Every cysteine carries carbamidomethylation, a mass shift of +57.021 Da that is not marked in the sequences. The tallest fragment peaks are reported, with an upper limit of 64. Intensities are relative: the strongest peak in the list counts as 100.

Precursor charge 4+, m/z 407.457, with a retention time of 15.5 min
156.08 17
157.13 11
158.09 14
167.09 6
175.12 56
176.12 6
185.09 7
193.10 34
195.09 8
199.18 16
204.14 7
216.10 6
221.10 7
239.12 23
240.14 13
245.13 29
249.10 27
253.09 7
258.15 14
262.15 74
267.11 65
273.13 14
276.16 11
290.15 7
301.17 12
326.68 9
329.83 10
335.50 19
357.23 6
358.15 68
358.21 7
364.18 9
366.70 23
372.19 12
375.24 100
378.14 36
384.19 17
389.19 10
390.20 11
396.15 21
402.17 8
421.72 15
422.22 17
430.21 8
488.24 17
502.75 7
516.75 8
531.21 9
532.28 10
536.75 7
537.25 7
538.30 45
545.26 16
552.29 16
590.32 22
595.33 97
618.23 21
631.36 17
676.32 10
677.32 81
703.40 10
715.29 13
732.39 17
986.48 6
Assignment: HEEKKDQHGYISR, 0.99
Mods: none
Molecular formula: C69H107N23O23
Monoisotopic mass: 1625.7910 Da
Intensity explained: 62%
Bonds covered: 11 of 12
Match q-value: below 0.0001
Taxon: Bombyx mori
Neutral mass: 1625.799 Da
Peak identities:
y(1)-NH3 158.09
internal-HG-CO 167.09
y(1) 175.12
internal-HG 195.09
a(2) 239.12
internal-EK-H2O 240.14
y(2)-NH3 245.13
b(2)-H2O 249.10
internal-EK 258.15
y(2) 262.15
b(2) 267.11
b(5)^2 326.68
y(3)-H2O 357.23
y(3)-NH3 358.21
y(6)^2 366.70
internal-KDQ 372.19
y(3) 375.24
b(3)-H2O 378.14
b(6)^2 384.19
b(3) 396.15
y(7)-H2O^2 421.72
y(7)-NH3^2 422.22
y(8)^2 488.24
b(8)^2 516.75
b(9)-NH3^2 536.75
b(9)-NH3^2+i 537.25
y(4) 538.30
b(9)^2 545.26
y(9)^2 552.29
y(5) 595.33
y(6) 732.39

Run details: Organism of origin: Bombyx mori. The sample: material: whole animal; time: egg, freshly laid (white); stage: egg. Proteolysis: trypsin. Instrument = Orbitrap Exploris 480; fragmentation = HCD.